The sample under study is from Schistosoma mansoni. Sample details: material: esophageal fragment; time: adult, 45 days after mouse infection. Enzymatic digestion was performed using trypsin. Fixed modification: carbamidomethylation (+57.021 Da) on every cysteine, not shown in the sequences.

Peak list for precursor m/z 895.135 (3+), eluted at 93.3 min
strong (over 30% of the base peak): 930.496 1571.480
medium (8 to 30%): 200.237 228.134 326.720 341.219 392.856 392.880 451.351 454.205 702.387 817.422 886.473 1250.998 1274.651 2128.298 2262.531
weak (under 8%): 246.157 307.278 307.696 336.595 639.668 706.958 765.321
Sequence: LNLSDPEVESLLVACILDNTIQAR - high, 90%
Backbone bonds with an ion: 7 of 23
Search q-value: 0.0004
Protein match: COP9 signalosome complex subunit 2 (G4V8G0)
Location: 377-400
Organism: Schistosoma mansoni
Precursor neutral mass: 2682.383 Da
Residues whose order the peaks leave open: L1-N2, S4-V13, A14-I16, N19-Q22, A23-R24
Interpreted peaks: y8+ 930.496 | b2+ 228.134 | y11+ 1274.651 | y7+ 817.422 | y6+ 702.387 | b3+ 341.219 | y2+ 246.157